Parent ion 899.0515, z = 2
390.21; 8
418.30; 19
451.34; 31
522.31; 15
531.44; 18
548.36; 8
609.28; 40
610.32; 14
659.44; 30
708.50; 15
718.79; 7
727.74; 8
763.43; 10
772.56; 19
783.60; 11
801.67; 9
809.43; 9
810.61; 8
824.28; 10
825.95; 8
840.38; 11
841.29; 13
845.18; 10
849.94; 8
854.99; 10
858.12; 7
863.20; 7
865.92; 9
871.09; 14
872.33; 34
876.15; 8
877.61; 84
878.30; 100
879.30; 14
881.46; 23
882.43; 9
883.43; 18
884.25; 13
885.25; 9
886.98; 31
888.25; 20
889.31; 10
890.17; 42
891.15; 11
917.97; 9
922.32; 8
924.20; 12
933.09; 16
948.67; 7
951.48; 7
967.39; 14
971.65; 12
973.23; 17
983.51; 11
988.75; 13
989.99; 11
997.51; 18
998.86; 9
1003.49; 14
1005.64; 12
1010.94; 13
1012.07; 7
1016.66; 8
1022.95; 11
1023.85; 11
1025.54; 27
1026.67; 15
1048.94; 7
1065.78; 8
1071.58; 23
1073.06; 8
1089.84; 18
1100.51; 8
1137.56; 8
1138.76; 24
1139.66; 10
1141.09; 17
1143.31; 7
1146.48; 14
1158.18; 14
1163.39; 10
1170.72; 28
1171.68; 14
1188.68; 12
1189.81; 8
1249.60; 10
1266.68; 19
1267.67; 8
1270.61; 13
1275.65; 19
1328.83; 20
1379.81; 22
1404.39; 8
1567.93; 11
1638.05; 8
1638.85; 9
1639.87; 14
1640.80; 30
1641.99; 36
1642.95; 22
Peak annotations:
y1	451.34
y2	522.31
y3	609.28
y4	708.50
y5	809.43
y7	1025.54
y8	1138.76
y9	1266.68
y10	1379.81
b1	418.30
b2	531.44
b3	659.44
b4	772.56
b6	988.75
b8	1188.68
b9	1275.65
b6-NH3	971.65
b7-H2O	1071.58
b8-H2O	1170.72
b10-H2O	1328.83
a1	390.21
p-H2O 2+	890.17
y3 13C	610.32
y7 13C	1026.67
y8 13C	1139.66
b8 13C	1189.81
y9 13C	1267.67
Leading candidate: (+304.21)-LLQLESTVSAK(+304.21), probability 99%
Chemical formula: C68[13C]14H143N15[15N]4O24 | Precursor mass error: -1.1 ppm | Bonds covered: 9 of 10 | Source protein: A-kinase anchor protein 9 (AKAP9, Q99996) | Residues: 2501-2511

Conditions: Species sampled: Homo sapiens. Sample details: strain: HEK293A; material: cells; extract: streptavidin pulldown of biotinylated proteins; multiplexed conditions: Galphaq(Q209L)-TurboID, Galphaq(wild type)-TurboID, TurboID-CaaX control. Cleaved with trypsin. Instrument used: Orbitrap Fusion. Fragmentation used: CID. Fragments were measured at unit resolution, so match them within 0.5 m/z.